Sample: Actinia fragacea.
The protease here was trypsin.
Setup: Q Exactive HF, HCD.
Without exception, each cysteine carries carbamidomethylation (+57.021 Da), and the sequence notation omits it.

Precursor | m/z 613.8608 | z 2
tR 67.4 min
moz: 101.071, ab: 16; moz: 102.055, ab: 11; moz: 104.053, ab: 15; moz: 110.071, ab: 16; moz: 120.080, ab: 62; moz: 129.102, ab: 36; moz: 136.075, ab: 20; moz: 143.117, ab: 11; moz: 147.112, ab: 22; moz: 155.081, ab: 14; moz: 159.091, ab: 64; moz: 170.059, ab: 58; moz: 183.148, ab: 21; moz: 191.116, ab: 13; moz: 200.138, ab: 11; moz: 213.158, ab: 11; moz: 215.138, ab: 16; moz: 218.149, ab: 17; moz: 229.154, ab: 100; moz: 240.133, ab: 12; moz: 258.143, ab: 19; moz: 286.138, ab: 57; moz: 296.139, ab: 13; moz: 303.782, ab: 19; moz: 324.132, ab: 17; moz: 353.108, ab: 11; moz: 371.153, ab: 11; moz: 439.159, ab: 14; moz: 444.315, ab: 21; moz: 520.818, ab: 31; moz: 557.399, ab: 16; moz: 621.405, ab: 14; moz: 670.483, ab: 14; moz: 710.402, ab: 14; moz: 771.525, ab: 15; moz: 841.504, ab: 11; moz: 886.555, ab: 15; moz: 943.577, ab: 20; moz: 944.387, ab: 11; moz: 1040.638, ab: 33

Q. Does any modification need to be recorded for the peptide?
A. No, none to report.

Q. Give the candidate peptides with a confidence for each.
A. WPGDTIILLAK
Match probability: 0.99

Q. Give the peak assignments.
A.
y1 +K	147.112
y2 +A	218.149
y4 +LL	444.315
y5 +I	557.399
y6 +I	670.483
y7 +T	771.525
y8 +D	886.555
y9 +G	943.577
y10 +P	1040.638
y10++	520.818
y1-H2O	129.102
y2-H2O	200.138
int PGDT	371.153
imm. W	159.091

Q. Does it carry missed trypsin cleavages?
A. Missed cleavages: none.

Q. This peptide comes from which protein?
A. Uncharacterized protein LOC116293578 (LOC116293578, A0A6P8HWC7, Actinia tenebrosa), residues 104 to 114.

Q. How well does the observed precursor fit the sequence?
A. Theory gives m/z 613.8608; the error is then 0.0 ppm.